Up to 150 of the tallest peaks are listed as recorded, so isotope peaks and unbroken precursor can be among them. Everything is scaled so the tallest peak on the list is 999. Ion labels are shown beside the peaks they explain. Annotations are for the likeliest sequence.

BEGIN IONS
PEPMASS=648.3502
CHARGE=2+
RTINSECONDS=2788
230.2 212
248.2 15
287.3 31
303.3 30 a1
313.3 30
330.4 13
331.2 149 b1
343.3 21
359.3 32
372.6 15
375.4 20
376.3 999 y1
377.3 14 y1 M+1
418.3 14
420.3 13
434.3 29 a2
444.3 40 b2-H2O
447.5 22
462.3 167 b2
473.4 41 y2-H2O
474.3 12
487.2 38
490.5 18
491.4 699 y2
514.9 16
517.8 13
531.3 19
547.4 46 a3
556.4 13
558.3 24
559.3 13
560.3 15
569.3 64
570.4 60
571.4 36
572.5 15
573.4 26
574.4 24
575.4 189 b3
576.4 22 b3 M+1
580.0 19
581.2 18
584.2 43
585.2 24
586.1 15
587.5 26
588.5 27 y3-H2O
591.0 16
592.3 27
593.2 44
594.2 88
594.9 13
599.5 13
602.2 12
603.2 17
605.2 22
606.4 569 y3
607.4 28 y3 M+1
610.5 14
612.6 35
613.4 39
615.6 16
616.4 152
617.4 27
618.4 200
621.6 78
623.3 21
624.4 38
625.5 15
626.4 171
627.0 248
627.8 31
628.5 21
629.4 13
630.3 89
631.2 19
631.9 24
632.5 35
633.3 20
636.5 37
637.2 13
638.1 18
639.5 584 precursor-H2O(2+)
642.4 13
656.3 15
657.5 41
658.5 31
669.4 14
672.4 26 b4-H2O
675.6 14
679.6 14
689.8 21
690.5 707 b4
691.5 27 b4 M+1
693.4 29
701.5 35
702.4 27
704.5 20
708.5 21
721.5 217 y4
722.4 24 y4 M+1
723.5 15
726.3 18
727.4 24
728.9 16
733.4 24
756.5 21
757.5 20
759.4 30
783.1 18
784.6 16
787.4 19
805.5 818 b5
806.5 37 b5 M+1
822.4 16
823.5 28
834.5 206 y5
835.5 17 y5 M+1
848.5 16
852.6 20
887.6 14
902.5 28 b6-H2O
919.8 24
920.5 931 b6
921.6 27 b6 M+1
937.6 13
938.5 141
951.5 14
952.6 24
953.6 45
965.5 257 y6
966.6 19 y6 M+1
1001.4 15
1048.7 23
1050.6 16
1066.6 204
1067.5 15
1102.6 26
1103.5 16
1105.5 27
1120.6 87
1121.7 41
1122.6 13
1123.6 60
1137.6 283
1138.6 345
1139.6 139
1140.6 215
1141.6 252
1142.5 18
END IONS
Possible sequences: {"(tmt)-TMLDDDK(tmt)": "99%"}
PTMs: a TMT 6/10/11-plex tag on the N-terminus and a TMT 6/10/11-plex tag on K7; Precursor error: +1.1 ppm; Bond coverage: 6 of 6; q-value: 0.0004; Protein match: Claspin (CLSPN, Q9HAW4); Location: 1105-1111; Organism: Homo sapiens; Neutral mass: 1294.686 Da

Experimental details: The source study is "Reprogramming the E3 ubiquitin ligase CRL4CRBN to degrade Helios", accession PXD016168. Species: Homo sapiens. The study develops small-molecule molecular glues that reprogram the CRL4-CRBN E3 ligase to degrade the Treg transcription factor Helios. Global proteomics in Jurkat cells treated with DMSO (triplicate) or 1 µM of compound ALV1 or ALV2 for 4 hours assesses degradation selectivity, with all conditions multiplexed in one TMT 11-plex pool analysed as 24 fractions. Recorded for this sample: run type: fraction series; strain: Jurkat; material: cells; health: T-cell acute lymphoblastic leukemia cell line; time: 4 hours; tmt channels: vehicle (DMSO) x3, ALV1 1 µM, ALV2 1 µM; fraction: 24. Proteins were digested with trypsin. MS2 spectra: CID, acquired on Orbitrap Fusion Lumos. Fragments were measured at unit resolution, so match them within 0.5 m/z.